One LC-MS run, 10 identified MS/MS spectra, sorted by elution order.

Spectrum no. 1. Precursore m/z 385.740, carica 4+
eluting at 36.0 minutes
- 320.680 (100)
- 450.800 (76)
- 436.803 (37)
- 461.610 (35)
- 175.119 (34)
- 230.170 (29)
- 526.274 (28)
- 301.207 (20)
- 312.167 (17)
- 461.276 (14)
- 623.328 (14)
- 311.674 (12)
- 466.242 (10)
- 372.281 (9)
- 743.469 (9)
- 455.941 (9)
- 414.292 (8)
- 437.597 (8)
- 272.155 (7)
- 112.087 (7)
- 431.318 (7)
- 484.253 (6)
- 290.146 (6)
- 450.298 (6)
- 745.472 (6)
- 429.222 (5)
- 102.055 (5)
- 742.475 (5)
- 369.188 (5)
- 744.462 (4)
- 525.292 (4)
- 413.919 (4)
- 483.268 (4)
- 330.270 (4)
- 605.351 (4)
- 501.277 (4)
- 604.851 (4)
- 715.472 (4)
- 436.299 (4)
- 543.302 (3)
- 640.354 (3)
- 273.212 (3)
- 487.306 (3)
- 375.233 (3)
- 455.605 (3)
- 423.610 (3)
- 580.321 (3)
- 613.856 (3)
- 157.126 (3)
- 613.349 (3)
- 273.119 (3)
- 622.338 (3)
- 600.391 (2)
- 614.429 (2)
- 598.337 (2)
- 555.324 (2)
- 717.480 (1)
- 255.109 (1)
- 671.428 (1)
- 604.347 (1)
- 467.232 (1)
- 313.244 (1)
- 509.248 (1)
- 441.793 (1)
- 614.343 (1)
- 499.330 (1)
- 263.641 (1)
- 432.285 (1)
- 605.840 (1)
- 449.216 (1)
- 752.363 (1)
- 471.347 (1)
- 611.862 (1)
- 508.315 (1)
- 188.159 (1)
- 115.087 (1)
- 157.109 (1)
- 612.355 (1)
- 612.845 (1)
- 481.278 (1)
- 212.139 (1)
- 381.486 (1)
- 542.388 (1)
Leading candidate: [+229.1629]-ALK[+229.1629]EPPRDR (prob. 99%)
Elemental formula: C62[13C]8H120N18[15N]2O18 | Bonds covered: 6 of 8 | Protein: Large ribosomal subunit protein uL11 (Rpl12, P35979) | Residues: 84-92
Annotation: [(102.055, "imm. E"), (112.087, "imm. R-NH3"), (157.109, "y1-H2O"), (175.119, "y1"), (230.170, "cleaved tag"), (263.641, "y4-NH3++"), (272.155, "y4++"), (273.119, "y2-NH3"), (273.212, "a1"), (290.146, "y2"), (301.207, "b1"), (311.674, "y5-H2O++"), (312.167, "y5-NH3++"), (320.680, "y5++"), (369.188, "internal PRD"), (381.486, "prec-NH3++++"), (413.919, "y8+++"), (414.292, "b2"), (429.222, "y3-NH3"), (441.793, "b4-H2O++"), (450.800, "b4++"), (466.242, "internal PPRD"), (471.347, "internal LK[+229.1629]"), (487.306, "internal K[+229.1629]E"), (499.330, "b5++"), (525.292, "y4-H2O"), (526.274, "y4-NH3"), (543.302, "y4"), (555.324, "y7-NH3++"), (600.391, "internal LK[+229.1629]E"), (611.862, "y8-NH3++"), (622.338, "y5-H2O"), (623.328, "y5-NH3"), (640.354, "y5"), (752.363, "y6-NH3")]

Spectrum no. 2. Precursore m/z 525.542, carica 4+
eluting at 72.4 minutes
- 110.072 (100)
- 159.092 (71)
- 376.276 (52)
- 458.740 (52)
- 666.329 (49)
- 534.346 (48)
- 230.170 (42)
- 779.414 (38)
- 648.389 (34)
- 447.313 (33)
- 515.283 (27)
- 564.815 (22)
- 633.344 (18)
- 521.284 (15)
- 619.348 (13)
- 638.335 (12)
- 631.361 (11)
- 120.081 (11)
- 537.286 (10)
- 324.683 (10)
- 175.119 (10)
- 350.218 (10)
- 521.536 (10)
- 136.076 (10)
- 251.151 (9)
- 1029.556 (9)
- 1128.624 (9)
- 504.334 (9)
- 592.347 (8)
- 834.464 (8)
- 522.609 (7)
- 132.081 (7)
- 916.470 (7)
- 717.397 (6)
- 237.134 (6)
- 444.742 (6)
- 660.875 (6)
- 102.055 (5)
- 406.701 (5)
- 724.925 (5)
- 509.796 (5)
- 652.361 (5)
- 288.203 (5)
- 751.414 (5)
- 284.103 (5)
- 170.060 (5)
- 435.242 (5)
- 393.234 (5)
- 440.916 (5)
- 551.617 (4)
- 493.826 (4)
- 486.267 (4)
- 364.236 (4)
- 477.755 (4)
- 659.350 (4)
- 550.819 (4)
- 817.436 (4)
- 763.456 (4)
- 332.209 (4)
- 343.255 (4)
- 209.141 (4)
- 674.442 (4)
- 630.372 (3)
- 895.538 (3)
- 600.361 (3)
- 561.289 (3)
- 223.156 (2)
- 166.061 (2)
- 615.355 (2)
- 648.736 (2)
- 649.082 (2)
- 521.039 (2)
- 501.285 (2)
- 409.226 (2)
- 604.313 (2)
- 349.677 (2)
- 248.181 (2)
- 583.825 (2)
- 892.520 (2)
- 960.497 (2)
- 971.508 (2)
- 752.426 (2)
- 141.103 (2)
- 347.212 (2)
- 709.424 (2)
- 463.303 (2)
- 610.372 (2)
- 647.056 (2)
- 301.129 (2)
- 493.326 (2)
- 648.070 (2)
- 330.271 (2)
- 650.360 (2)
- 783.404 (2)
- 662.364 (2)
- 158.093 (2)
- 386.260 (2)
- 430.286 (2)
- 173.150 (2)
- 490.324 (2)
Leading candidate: [+229.1629]-YSGELHLVHWNSAK[+229.1629] (prob. 99%)
Elemental formula: C91[13C]8H149N23[15N]2O25 | Bonds covered: 12 of 13
Annotation: [(102.055, "imm. E"), (110.072, "imm. H"), (136.076, "imm. Y"), (159.092, "imm. W"), (209.141, "internal VH-CO"), (223.156, "internal LH-CO"), (230.170, "cleaved tag"), (237.134, "internal VH"), (251.151, "internal LH"), (301.129, "internal WN"), (350.218, "internal HLV"), (364.236, "internal LHL"), (376.276, "y1"), (393.234, "b1"), (409.226, "y5-NH3++"), (430.286, "y2-NH3"), (440.916, "y9+++"), (447.313, "y2"), (458.740, "b6++"), (463.303, "internal LHLV"), (477.755, "y6-NH3++"), (486.267, "y6++"), (515.283, "b7++"), (521.039, "prec-H2O++++"), (521.284, "prec-NH3++++"), (521.536, "prec-NH3++++ isotope"), (522.609, "b11+++"), (534.346, "y3"), (537.286, "b3"), (551.617, "b12+++"), (564.815, "b8++"), (583.825, "y8-NH3++"), (592.347, "y8++"), (630.372, "y4-H2O"), (631.361, "y4-NH3"), (633.344, "b9++"), (638.335, "a4"), (648.389, "y4"), (652.361, "y9-NH3++"), (660.875, "y9++"), (666.329, "b4"), (751.414, "a5"), (779.414, "b5"), (783.404, "b11++"), (817.436, "y5-NH3"), (834.464, "y5"), (916.470, "b6"), (1029.556, "b7"), (1128.624, "b8")]

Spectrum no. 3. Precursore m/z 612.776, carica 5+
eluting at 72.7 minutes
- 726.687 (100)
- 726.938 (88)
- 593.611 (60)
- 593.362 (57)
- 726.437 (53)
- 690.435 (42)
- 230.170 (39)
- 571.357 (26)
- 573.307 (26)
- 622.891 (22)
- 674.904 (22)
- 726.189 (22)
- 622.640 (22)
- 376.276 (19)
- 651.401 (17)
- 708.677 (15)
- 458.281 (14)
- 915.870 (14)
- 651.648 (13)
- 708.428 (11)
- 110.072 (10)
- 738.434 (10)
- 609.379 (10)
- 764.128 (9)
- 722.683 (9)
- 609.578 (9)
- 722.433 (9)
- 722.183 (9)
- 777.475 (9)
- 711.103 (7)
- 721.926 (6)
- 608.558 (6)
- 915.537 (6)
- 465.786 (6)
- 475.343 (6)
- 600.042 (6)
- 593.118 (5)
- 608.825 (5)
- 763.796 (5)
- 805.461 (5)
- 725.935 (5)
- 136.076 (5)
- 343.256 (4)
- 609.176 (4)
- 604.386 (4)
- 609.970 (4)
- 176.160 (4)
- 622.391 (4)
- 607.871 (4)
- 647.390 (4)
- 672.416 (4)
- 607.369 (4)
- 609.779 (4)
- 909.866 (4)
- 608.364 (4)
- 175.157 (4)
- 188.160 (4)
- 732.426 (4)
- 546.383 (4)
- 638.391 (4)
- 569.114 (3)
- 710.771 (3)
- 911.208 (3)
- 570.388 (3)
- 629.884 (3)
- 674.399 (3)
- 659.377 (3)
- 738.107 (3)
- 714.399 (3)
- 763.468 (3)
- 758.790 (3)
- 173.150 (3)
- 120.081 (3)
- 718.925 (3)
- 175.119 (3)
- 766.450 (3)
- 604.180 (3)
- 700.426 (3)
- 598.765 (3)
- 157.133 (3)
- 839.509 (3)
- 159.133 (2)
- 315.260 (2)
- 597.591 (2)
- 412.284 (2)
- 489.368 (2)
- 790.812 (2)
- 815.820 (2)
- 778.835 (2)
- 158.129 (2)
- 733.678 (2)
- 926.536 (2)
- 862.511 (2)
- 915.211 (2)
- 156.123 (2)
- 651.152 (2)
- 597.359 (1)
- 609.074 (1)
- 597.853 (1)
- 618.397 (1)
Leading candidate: [+229.1629]-IDDK[+229.1629]PVK[+229.1629]IDK[+229.1629]WDGSAVK[+229.1629] (prob. 99%)
Elemental formula: C126[13C]20H240N27[15N]5O37 | Bonds covered: 10 of 16 | Protein: Signal peptidase complex subunit 2 (Spcs2, Q9CYN2) | Residues: 41-57
Annotation: [(230.170, "cleaved tag"), (315.260, "a1"), (343.256, "b1"), (376.276, "y1"), (458.281, "b2"), (465.786, "b4++"), (475.343, "y2"), (546.383, "y3"), (571.357, "b9+++"), (573.307, "b3"), (609.176, "prec-H2O^5"), (609.379, "prec-H2O^5 isotope"), (609.578, "prec-H2O^5 2nd isotope"), (609.779, "prec-H2O^5 3rd isotope"), (674.904, "y8++"), (690.435, "y5"), (710.771, "y13+++"), (711.103, "y13+++ isotope"), (790.812, "b12+++"), (805.461, "y6"), (862.511, "b15+++")]

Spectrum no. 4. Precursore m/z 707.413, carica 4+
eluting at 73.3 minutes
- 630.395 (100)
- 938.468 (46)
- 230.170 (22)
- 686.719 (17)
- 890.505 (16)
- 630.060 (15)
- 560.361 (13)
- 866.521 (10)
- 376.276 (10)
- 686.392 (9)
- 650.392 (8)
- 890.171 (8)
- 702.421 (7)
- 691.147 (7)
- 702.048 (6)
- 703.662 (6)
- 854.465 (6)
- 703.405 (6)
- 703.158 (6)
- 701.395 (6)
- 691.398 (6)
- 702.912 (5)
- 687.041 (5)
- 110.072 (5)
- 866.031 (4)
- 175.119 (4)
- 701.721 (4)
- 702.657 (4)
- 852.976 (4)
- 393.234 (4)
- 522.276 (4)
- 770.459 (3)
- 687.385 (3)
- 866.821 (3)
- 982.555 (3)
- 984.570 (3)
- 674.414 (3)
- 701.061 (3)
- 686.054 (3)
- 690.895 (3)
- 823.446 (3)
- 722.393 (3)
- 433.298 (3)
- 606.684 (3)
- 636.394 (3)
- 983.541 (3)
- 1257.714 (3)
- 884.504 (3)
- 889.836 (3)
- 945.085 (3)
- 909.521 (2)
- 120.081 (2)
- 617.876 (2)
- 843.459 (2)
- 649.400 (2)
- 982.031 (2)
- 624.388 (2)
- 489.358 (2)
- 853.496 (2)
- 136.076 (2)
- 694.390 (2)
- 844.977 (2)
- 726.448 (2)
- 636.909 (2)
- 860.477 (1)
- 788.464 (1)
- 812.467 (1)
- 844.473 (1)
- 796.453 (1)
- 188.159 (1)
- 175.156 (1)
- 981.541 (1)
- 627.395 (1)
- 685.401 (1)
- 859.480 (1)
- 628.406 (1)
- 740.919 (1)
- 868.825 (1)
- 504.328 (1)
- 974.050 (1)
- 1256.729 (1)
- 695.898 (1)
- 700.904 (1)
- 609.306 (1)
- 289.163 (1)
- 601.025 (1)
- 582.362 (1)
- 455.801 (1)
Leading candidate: [+229.1629]-YESLTDPSK[+229.1629]LDSGK[+229.1629]ELK[+229.1629] (prob. 99%)
Elemental formula: C115[13C]16H216N24[15N]4O39 | Bonds covered: 11 of 16 | Protein: Heat shock protein HSP 90-beta (Hsp90ab1, P11499) | Residues: 56-72
Annotation: [(136.076, "imm. Y"), (230.170, "cleaved tag"), (376.276, "y1"), (393.234, "b1"), (489.358, "y2"), (522.276, "b2"), (560.361, "y6++"), (609.306, "b3"), (617.876, "y7++"), (630.395, "y11+++"), (674.414, "y8++"), (702.421, "y13+++"), (702.912, "prec-H2O++++"), (703.158, "prec-NH3++++"), (703.405, "prec-NH3++++ isotope"), (722.393, "b4"), (770.459, "internal PSK[+229.1629]LD"), (823.446, "b5"), (854.465, "b11++"), (938.468, "b6"), (945.085, "y11++")]

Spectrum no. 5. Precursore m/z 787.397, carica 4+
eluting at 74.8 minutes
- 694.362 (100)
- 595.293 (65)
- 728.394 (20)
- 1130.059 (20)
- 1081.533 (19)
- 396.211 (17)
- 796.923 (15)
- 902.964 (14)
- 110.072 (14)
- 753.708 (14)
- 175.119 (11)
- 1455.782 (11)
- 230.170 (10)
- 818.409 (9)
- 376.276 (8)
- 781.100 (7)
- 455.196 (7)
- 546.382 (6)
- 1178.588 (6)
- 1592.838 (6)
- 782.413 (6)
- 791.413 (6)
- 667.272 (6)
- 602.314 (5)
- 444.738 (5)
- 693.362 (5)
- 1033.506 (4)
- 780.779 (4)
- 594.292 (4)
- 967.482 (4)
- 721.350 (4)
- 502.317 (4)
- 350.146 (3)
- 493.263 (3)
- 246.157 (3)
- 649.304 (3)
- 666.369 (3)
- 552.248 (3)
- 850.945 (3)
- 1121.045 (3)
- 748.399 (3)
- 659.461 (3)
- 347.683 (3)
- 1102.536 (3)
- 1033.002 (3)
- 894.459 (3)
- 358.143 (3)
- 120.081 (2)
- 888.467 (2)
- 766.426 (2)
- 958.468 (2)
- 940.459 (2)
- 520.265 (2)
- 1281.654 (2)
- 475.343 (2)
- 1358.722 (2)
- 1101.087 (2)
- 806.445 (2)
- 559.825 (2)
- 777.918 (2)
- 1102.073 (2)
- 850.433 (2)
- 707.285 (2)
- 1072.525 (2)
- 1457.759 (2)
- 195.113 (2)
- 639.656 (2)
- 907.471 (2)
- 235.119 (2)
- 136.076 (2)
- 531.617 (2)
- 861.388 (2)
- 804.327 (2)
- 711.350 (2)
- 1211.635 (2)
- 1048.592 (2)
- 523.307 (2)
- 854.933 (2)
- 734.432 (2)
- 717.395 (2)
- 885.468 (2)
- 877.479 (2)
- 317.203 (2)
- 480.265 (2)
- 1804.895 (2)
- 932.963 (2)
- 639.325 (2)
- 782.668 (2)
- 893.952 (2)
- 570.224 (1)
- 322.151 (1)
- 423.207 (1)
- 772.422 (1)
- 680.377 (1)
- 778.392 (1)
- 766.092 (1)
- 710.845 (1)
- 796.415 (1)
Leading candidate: [+229.1629]-SYDVPPPPMEPDHPFYSNISK[+229.1629]DR (prob. 99%)
Elemental formula: C137[13C]8H214N32[15N]2O42S | Bonds covered: 16 of 22 | Protein: Phosphoglycerate mutase 1 (Pgam1, Q9DBJ1) | Residues: 118-140
Annotation: [(110.072, "imm. H"), (120.081, "imm. F"), (136.076, "imm. Y"), (175.119, "y1"), (195.113, "internal PP"), (230.170, "cleaved tag"), (235.119, "internal HP"), (317.203, "b1"), (350.146, "internal PDH"), (358.143, "internal PME"), (423.207, "internal PPPM"), (455.196, "internal PPME"), (480.265, "b2"), (531.617, "y11+++"), (552.248, "internal PPPME"), (570.224, "internal PMEPD"), (595.293, "b3"), (602.314, "y13+++"), (649.304, "internal PPPPME"), (666.369, "a4"), (667.272, "internal PPMEPD"), (694.362, "b4"), (707.285, "internal PMEPDH"), (721.350, "y16+++"), (728.394, "y10++"), (734.432, "y4"), (753.708, "y17+++"), (791.413, "b5"), (796.923, "y11++"), (818.409, "y19+++"), (888.467, "b6"), (893.952, "y13-H2O++"), (894.459, "y13-NH3++"), (902.964, "y13++"), (958.468, "y14-H2O++"), (967.482, "y14++"), (1033.002, "y15++"), (1033.506, "y15++ isotope"), (1048.592, "y7"), (1072.525, "y16-H2O++"), (1081.533, "y16++"), (1121.045, "y17-H2O++"), (1130.059, "y17++"), (1178.588, "y18++"), (1358.722, "y9"), (1455.782, "y10"), (1592.838, "y11")]

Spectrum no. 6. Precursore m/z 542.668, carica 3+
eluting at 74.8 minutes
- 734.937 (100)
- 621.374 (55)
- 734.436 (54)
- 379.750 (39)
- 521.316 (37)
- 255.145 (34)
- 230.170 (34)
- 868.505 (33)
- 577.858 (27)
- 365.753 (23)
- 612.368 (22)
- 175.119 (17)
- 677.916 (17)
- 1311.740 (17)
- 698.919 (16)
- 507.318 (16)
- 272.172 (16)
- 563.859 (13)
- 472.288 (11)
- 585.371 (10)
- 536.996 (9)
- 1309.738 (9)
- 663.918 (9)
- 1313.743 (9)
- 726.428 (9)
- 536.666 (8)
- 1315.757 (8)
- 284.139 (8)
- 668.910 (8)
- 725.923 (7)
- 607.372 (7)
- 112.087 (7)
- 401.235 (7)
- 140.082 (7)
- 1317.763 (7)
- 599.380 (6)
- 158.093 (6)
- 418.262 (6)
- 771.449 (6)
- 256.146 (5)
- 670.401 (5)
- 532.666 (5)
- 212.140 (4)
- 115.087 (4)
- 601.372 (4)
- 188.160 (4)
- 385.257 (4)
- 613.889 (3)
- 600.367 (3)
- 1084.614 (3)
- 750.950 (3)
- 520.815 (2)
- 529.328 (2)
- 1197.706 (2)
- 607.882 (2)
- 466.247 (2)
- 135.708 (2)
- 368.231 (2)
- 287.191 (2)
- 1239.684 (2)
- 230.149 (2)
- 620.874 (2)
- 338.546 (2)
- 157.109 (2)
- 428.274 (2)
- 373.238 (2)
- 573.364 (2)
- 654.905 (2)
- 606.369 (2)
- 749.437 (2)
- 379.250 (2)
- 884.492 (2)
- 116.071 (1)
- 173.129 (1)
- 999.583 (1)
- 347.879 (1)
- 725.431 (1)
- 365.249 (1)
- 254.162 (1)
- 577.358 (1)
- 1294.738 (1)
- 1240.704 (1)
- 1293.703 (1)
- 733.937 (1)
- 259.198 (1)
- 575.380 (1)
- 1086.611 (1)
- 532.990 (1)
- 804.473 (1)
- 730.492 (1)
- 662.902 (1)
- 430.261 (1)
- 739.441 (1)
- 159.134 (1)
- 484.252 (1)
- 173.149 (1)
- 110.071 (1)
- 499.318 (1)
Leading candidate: [+229.1629]-GNK[+229.1629]PWISLPR (prob. 99%)
Elemental formula: C70[13C]8H126N18[15N]2O17 | Bonds covered: 9 of 9
Annotation: [(112.087, "imm. R-NH3"), (157.109, "y1-H2O"), (158.093, "y1-NH3"), (175.119, "y1"), (230.170, "cleaved tag"), (254.162, "y2-H2O"), (255.145, "y2-NH3"), (256.146, "internal PW-CO"), (259.198, "a1"), (272.172, "y2"), (284.139, "internal PW"), (287.191, "b1"), (368.231, "y3-NH3"), (373.238, "a2"), (379.750, "b3++"), (385.257, "y3"), (401.235, "b2"), (428.274, "b4++"), (472.288, "y4"), (484.252, "internal PWIS"), (521.316, "b5++"), (536.666, "prec-H2O+++"), (536.996, "prec-NH3+++"), (577.858, "b6++"), (585.371, "y5"), (612.368, "b7-H2O++"), (621.374, "b7++"), (668.910, "b8-H2O++"), (670.401, "y9++"), (677.916, "b8++"), (730.492, "a3"), (771.449, "y6"), (868.505, "y7")]

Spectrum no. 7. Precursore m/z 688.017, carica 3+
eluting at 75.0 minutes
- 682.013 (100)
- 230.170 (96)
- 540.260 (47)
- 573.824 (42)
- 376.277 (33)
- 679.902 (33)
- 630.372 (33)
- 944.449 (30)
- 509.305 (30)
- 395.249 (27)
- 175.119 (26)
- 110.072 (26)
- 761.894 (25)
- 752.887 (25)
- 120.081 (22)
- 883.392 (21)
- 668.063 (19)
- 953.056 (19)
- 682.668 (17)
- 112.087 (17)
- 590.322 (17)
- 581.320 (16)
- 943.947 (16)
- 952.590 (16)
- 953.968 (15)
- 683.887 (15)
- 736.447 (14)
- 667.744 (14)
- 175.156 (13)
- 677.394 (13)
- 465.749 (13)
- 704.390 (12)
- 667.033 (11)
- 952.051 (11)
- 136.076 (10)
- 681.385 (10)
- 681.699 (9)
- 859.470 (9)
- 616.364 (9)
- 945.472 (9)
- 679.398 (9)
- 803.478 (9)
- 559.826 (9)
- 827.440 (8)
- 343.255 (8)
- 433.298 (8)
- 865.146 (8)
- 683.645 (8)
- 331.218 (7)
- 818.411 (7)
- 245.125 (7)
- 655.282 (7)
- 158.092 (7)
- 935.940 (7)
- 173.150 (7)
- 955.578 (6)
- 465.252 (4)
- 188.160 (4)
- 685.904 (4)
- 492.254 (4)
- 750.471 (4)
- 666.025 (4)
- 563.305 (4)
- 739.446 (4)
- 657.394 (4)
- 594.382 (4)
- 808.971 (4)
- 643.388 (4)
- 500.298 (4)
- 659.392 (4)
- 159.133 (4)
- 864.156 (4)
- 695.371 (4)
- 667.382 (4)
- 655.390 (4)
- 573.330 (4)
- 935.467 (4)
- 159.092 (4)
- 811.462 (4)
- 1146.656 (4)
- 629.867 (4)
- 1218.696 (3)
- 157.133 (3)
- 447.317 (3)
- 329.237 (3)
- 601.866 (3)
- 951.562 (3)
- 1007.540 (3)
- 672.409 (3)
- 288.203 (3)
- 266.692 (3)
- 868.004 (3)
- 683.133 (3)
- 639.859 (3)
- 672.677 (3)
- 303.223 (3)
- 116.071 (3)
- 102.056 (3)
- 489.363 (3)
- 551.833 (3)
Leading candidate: [+229.1629]-TM[+15.9949]TQK[+229.1629]DVEDMFSR (prob. 95%)
Elemental formula: C81[13C]8H146N20[15N]2O29S2 | Bonds covered: 6 of 12 | Protein: ELAV-like protein 1 (Elavl1, P70372) | Residues: 116-128
Annotation: [(102.056, "imm. E"), (112.087, "imm. R-NH3"), (120.081, "imm. F"), (158.092, "y1-NH3"), (175.119, "y1"), (230.170, "cleaved tag"), (245.125, "y2-NH3"), (303.223, "a1"), (331.218, "b1"), (540.260, "y4"), (581.320, "b6-H2O++"), (590.322, "b6++"), (639.859, "b7++"), (655.282, "y5"), (682.013, "prec-H2O+++"), (695.371, "b8-H2O++"), (704.390, "b8++"), (752.887, "b9-H2O++"), (761.894, "b9++"), (818.411, "b10-H2O++"), (883.392, "y7"), (935.467, "b12-H2O++"), (935.940, "b12-NH3++"), (944.449, "b12++")]

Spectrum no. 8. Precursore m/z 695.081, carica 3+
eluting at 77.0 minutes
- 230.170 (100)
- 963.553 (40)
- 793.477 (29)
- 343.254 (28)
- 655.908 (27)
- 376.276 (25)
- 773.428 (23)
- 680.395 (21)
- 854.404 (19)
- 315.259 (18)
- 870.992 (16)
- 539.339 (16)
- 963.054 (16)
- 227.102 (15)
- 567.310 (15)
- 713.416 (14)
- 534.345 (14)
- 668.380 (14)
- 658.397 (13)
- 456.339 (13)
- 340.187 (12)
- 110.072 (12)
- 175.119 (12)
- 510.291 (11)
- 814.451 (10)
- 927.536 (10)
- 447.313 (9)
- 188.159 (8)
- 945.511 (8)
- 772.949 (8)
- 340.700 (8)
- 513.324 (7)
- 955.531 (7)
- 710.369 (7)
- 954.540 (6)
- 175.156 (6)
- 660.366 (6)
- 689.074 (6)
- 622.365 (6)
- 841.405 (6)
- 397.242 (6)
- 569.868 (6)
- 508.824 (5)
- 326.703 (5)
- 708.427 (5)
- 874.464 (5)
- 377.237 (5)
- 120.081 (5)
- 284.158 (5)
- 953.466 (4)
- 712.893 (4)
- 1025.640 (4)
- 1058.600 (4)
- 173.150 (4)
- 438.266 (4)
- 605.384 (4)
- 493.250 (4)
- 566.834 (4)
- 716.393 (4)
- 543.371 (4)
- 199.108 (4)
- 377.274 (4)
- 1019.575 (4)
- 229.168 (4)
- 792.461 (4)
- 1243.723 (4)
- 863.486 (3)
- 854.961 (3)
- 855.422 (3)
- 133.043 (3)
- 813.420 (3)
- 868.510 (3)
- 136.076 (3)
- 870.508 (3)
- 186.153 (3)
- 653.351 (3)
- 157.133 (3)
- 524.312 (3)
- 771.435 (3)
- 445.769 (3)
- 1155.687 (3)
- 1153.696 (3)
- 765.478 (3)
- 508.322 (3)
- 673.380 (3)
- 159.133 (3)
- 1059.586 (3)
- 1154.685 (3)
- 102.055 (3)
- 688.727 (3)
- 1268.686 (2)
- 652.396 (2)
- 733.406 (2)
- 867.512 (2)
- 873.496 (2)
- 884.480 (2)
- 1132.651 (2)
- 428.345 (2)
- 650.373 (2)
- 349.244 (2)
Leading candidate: [+229.1629]-ILSDDTALK[+229.1629]EYK[+229.1629] (prob. 99%)
Elemental formula: C86[13C]12H162N17[15N]3O28 | Bonds covered: 11 of 11 | Protein: UV excision repair protein RAD23 homolog B (Rad23b, P54728) | Residues: 52-63
Annotation: [(102.055, "imm. E"), (136.076, "imm. Y"), (230.170, "cleaved tag"), (315.259, "a1"), (343.254, "b1"), (376.276, "y1"), (428.345, "a2"), (456.339, "b2"), (513.324, "y4++"), (539.339, "y2"), (543.371, "b3"), (569.868, "y5++"), (605.384, "y6++"), (650.373, "y3-H2O"), (655.908, "y7++"), (658.397, "b4"), (668.380, "y3"), (689.074, "prec-H2O+++"), (708.427, "b9++"), (713.416, "y8++"), (772.949, "b10++"), (773.428, "b5"), (814.451, "y10++"), (870.992, "y11++"), (945.511, "b7"), (1025.640, "y4"), (1058.600, "b8")]
Likely also present: [+229.1629]-AHEILPELVC[+57.0215]C[+57.0215]SAK[+229.1629] (3+), giving b2 438.266, y2 447.313, y3 534.345, b3 567.310, b4 680.395, b5 793.477, y5 854.404, b7 1019.575, b8 1132.651

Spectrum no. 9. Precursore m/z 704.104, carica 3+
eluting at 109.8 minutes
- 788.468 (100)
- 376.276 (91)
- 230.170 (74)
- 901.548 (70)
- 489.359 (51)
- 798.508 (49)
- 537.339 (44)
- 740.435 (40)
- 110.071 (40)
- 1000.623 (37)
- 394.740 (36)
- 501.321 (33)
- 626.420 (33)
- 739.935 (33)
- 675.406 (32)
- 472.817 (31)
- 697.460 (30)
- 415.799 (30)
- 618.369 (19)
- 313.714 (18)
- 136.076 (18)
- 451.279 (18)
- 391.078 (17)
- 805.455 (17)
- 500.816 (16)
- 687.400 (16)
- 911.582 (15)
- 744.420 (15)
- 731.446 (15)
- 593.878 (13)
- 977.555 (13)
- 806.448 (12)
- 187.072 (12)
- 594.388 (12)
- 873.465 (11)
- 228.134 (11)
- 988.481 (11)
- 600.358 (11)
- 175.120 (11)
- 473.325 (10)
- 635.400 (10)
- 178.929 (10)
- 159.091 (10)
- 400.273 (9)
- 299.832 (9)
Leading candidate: [+229.1629]-STVTIGLVQALTAHLK[+229.1629] (prob. 99%)
Elemental formula: C90[13C]8H170N22[15N]2O26 | Bonds covered: 11 of 15 | Protein: Monofunctional C1-tetrahydrofolate synthase, mitochondrial (Mthfd1l, Q3V3R1) | Residues: 429-444
Annotation: [(110.071, "imm. H"), (228.134, "internal VQ"), (230.170, "cleaved tag"), (313.714, "y3++"), (376.276, "y1"), (489.359, "y2"), (600.358, "b4-H2O"), (618.369, "b4"), (626.420, "y3"), (697.460, "y4"), (731.446, "b5"), (788.468, "b6"), (798.508, "y5"), (901.548, "b7"), (911.582, "y6"), (1000.623, "b8")]

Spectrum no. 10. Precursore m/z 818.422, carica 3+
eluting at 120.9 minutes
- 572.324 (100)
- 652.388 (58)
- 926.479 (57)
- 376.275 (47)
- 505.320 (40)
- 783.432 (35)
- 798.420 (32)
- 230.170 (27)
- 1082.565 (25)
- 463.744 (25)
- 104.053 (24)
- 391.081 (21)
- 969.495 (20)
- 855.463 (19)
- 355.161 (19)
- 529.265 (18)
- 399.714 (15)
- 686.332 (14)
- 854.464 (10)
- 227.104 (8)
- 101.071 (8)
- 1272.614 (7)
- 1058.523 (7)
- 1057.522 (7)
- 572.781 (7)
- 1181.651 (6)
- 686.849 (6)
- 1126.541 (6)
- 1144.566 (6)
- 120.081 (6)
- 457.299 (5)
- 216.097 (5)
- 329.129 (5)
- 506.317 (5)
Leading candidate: [+229.1629]-NLDPEQMSQVLDAMFEK[+229.1629] (prob. 99%)
Elemental formula: C101[13C]8H175N23[15N]2O34S2 | Bonds covered: 14 of 16 | Protein: cAMP-dependent protein kinase type II-beta regulatory subunit (Prkar2b, P31324) | Residues: 155-171
Annotation: [(101.071, "imm. Q"), (104.053, "imm. M"), (120.081, "imm. F"), (216.097, "internal SQ"), (227.104, "internal PE"), (230.170, "cleaved tag"), (355.161, "internal PEQ"), (376.275, "y1"), (457.299, "b2"), (505.320, "y2"), (572.324, "b3"), (652.388, "y3"), (783.432, "y4"), (798.420, "b5"), (854.464, "y5"), (926.479, "b6"), (969.495, "y6"), (1057.522, "b7"), (1058.523, "b7 isotope"), (1082.565, "y7"), (1126.541, "b8-H2O"), (1144.566, "b8"), (1181.651, "y8"), (1272.614, "b9")]

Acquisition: Source organism: Mus musculus. FACS-sorted Lin- Sca1- Kit+ cells; RIPA lysis, methanol-chloroform precipitation, TCEP/iodoacetamide, trypsin; TMT 6-plex labelling, offline C18 reversed-phase fractionation into 10 pools; nanoLC C18, Q Exactive Plus, top-20 DDA HCD. Experimental condition: material: bone marrow myeloid progenitor cells (Lineage- Sca1- Kit+); genotypes mixed: control (Elp3 floxed) and Elp3-deficient (Elp3 floxed vav-iCre), 3 each. Proteins were cut into peptides with trypsin.